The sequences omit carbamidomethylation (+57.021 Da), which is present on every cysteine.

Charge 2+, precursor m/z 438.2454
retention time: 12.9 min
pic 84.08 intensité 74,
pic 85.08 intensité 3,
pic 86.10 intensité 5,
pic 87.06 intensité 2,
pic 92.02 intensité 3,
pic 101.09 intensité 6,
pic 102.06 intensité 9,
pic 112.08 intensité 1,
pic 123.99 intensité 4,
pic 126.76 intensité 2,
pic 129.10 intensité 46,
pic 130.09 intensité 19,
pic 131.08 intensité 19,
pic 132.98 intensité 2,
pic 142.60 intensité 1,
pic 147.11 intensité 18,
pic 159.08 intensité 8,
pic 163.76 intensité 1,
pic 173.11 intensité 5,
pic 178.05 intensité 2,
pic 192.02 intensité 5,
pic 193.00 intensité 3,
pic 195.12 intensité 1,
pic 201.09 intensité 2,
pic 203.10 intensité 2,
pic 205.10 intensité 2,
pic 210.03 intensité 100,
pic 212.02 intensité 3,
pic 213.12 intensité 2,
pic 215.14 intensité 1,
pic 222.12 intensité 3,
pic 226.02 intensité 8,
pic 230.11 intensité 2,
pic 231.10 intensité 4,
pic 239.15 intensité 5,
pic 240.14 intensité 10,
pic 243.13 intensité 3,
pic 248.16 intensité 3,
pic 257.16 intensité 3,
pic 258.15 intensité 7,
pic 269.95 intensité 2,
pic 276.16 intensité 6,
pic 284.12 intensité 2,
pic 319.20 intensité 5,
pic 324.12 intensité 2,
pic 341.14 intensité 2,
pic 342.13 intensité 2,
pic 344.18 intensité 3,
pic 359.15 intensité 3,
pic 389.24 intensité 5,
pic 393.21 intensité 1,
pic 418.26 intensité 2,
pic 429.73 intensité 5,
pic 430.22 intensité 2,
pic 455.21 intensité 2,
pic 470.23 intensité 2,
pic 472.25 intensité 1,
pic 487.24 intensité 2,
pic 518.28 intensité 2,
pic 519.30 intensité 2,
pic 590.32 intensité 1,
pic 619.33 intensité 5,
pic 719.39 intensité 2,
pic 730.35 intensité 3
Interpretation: KQTELEK
Conf.: 0.99
Modifications: none; Error: +0.3 ppm; From protein: Pneumococcal surface protein A (pspA, A0A0H2UMZ8); Species: Streptococcus pneumoniae; Measured neutral mass: 874.476 Da
Peak annotations:
pic 84.08 intensité 74 = n/a,
pic 85.08 intensité 3 = n/a,
pic 86.10 intensité 5 = imm. L/I,
pic 87.06 intensité 2 = n/a,
pic 92.02 intensité 3 = n/a,
pic 101.09 intensité 6 = n/a,
pic 102.06 intensité 9 = n/a,
pic 112.08 intensité 1 = n/a,
pic 123.99 intensité 4 = n/a,
pic 126.76 intensité 2 = n/a,
pic 129.10 intensité 46 = y1-H2O,
pic 130.09 intensité 19 = n/a,
pic 131.08 intensité 19 = n/a,
pic 132.98 intensité 2 = n/a,
pic 142.60 intensité 1 = n/a,
pic 147.11 intensité 18 = y1,
pic 159.08 intensité 8 = n/a,
pic 163.76 intensité 1 = n/a,
pic 173.11 intensité 5 = n/a,
pic 178.05 intensité 2 = n/a,
pic 192.02 intensité 5 = n/a,
pic 193.00 intensité 3 = n/a,
pic 195.12 intensité 1 = n/a,
pic 201.09 intensité 2 = n/a,
pic 203.10 intensité 2 = n/a,
pic 205.10 intensité 2 = n/a,
pic 210.03 intensité 100 = n/a,
pic 212.02 intensité 3 = n/a,
pic 213.12 intensité 2 = n/a,
pic 215.14 intensité 1 = n/a,
pic 222.12 intensité 3 = n/a,
pic 226.02 intensité 8 = n/a,
pic 230.11 intensité 2 = n/a,
pic 231.10 intensité 4 = n/a,
pic 239.15 intensité 5 = b2-H2O,
pic 240.14 intensité 10 = b2-NH3,
pic 243.13 intensité 3 = n/a,
pic 248.16 intensité 3 = n/a,
pic 257.16 intensité 3 = b2,
pic 258.15 intensité 7 = y2-H2O,
pic 269.95 intensité 2 = n/a,
pic 276.16 intensité 6 = y2,
pic 284.12 intensité 2 = n/a,
pic 319.20 intensité 5 = n/a,
pic 324.12 intensité 2 = n/a,
pic 341.14 intensité 2 = n/a,
pic 342.13 intensité 2 = n/a,
pic 344.18 intensité 3 = n/a,
pic 359.15 intensité 3 = n/a,
pic 389.24 intensité 5 = y3,
pic 393.21 intensité 1 = n/a,
pic 418.26 intensité 2 = n/a,
pic 429.73 intensité 5 = precursor-NH3++,
pic 430.22 intensité 2 = n/a,
pic 455.21 intensité 2 = n/a,
pic 470.23 intensité 2 = b4-NH3,
pic 472.25 intensité 1 = n/a,
pic 487.24 intensité 2 = n/a,
pic 518.28 intensité 2 = y4,
pic 519.30 intensité 2 = n/a,
pic 590.32 intensité 1 = n/a,
pic 619.33 intensité 5 = y5,
pic 719.39 intensité 2 = n/a,
pic 730.35 intensité 3 = n/a

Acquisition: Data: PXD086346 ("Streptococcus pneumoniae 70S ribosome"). The sample comes from Streptococcus pneumoniae TIGR4. Experimental condition: strain: TIGR4; material: purified 70S ribosome; genotype: wild type; extract: in-gel trypsin digest, three gel slices. Peptides were produced with trypsin as the protease. Mass spectrometer used: Q Exactive HF.